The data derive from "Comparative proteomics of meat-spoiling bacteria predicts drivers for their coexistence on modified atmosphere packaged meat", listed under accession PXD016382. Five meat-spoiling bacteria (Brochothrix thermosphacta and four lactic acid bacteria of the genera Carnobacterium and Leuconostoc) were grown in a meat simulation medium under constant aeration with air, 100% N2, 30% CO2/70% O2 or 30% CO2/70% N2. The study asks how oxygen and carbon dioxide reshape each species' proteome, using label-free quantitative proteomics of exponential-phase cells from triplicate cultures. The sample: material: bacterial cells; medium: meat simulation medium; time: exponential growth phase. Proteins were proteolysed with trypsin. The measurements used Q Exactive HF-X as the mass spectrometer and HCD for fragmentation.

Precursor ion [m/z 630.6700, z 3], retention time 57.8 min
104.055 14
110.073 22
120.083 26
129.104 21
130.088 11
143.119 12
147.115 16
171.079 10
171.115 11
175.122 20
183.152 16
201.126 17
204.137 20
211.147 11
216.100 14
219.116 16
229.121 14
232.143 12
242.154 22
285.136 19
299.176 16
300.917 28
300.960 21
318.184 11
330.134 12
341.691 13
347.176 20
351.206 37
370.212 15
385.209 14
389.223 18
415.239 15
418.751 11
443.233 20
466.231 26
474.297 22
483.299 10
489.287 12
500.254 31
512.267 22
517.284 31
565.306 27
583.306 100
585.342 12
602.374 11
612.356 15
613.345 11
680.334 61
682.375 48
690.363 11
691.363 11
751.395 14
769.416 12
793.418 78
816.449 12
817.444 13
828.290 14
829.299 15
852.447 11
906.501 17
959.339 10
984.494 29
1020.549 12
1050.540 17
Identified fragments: [(147.115, "y1"), (204.137, "y2"), (351.206, "y3"), (466.231, "y4"), (565.306, "y5"), (680.334, "y6"), (793.418, "y7"), (906.501, "y8"), (1020.549, "y9"), (285.136, "b2"), (512.267, "b4"), (583.306, "b5"), (682.375, "b6"), (341.691, "b6^2"), (769.416, "b7"), (385.209, "b7^2"), (984.494, "b9"), (129.104, "y1-18"), (130.088, "y1-17"), (751.395, "b7-18"), (852.447, "b8-18"), (143.119, "internal AV-28"), (171.115, "internal AV"), (201.126, "internal LD-28"), (216.100, "internal TN"), (229.121, "internal LD"), (299.176, "internal LNA"), (330.134, "internal DVD"), (110.073, "imm. H"), (120.083, "imm. F")]
Putative peptide: HFLNAVSTNILDVDFGK, 99%
PTMs: none; Molecular formula: C86H132N22O26; Calculated mass: 1888.9683 Da; Intensity explained: 58%; Bond coverage: 14 of 16; Precursor neutral mass: 1888.988 Da; Residues whose order the peaks leave open: H1-F2, L3-N4